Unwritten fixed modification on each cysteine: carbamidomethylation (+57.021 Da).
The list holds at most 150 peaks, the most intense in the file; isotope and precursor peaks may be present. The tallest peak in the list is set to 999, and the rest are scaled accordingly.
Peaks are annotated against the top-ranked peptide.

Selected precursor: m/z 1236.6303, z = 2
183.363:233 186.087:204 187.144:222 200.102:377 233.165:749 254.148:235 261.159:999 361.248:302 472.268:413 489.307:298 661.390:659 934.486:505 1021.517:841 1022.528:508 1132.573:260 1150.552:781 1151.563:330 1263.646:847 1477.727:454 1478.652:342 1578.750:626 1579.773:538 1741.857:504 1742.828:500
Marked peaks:
ion	m/z
y3	361.248
y4	489.307
y6	661.390
y9	934.486
y10	1021.517
y11	1150.552
y12	1263.646
y14	1477.727
y16	1741.857
b2	261.159
y4-NH3	472.268
y11-H2O	1132.573
b15-NH3	1578.750
a2	233.165
internal-QG	186.087
internal-AQ	200.102
y10 13C	1022.528
y11 13C	1151.563
First choice: FLAQGTLYTDVIESGTDTAQTIK, 90%
Mods: none
Formula: C109H174N26O39
Calculated monoisotopic mass: 2471.2431 Da
Protein match: GMP synthase [glutamine-hydrolyzing] (guaA, Q04JQ8)
Location: 329-351
Taxon: Streptococcus pneumoniae

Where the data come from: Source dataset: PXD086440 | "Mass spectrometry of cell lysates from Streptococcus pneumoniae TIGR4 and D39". Species listed for the study: Streptococcus pneumoniae TIGR4 and Streptococcus pneumoniae D39. Experimental condition: strain: D39; genotype: wild type; material: cell lysate; extract: size-exclusion fractions 4-5, >10 kDa, SDS-PAGE band. Digest: trypsin. Data were collected on Q Exactive HF.